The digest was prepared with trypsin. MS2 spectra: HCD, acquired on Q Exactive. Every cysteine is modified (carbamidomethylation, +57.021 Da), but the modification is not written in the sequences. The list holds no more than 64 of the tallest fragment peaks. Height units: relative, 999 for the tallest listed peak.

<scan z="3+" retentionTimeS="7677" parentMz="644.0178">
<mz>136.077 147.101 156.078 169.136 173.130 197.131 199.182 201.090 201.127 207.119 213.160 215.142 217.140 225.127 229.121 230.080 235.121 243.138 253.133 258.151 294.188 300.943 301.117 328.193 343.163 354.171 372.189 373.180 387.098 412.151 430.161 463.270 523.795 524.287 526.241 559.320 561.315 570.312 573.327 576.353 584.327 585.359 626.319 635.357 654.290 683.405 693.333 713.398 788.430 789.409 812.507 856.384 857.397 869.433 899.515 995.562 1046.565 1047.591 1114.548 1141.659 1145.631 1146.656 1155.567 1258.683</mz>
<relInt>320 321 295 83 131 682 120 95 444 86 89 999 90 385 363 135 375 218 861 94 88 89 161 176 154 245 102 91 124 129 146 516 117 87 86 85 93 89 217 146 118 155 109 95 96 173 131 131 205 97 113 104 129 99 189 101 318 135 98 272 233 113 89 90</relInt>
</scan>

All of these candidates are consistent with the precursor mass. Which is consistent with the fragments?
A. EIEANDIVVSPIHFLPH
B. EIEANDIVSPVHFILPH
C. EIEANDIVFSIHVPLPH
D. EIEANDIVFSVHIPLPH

Answer: D

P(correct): 99%
Peaks accounted for: 156.078 -> y1 | 253.133 -> y2 | 463.270 -> y4 | 576.353 -> y5 | 713.398 -> y6 | 899.515 -> y8 | 1046.565 -> y9 | 523.795 -> y9^2+ | 1145.631 -> y10 | 573.327 -> y10^2+ | 243.138 -> b2 | 235.121 -> y2-H2O | 225.127 -> b2-H2O | 354.171 -> b3-H2O | 215.142 -> a2 | 301.117 -> int. AND | 343.163 -> int. NDI | 430.161 -> int. EAND